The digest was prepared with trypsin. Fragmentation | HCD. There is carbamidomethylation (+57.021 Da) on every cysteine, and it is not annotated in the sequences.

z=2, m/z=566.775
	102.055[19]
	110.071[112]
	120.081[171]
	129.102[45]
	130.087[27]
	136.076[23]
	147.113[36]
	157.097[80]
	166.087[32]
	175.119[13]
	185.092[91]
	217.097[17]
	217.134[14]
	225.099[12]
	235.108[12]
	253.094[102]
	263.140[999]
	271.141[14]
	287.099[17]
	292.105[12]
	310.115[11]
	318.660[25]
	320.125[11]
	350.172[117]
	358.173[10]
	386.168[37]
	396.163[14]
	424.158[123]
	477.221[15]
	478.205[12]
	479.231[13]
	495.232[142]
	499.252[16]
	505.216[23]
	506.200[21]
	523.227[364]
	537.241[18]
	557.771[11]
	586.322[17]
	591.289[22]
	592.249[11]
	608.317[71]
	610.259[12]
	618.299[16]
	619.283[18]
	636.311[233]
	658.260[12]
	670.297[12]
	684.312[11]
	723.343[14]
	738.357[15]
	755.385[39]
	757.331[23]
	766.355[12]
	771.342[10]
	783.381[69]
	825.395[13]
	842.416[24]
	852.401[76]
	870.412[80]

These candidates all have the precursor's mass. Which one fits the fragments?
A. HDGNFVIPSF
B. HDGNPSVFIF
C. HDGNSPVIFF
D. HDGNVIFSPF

Option D. Looking at matched b and y ions, we get 7 for A, 4 for B, 4 for C and 11 for D.

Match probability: 0.99
Peak labels: H immonium (110.071), F immonium (120.081), internal SP-28 (157.097), y1 (166.087), internal SP (185.092), internal FS-18 (217.097), a2 (225.099), internal FS (235.108), b2 (253.094), y2 (263.140), internal GNV (271.141), internal DGN (287.099), b3-18 (292.105), b3 (310.115), b6^2+ (318.660), y3 (350.172), internal DGNV (386.168), a4 (396.163), b4 (424.158), y4-18 (479.231), a5 (495.232), b5-18 (505.216), b5-17 (506.200), b5 (523.227), prec-18^2+ (557.771), a6 (608.317), b6-18 (618.299), b6-17 (619.283), b6 (636.311), a7 (755.385), b7-17 (766.355), b7 (783.381), a8 (842.416), b8-18 (852.401), b8 (870.412)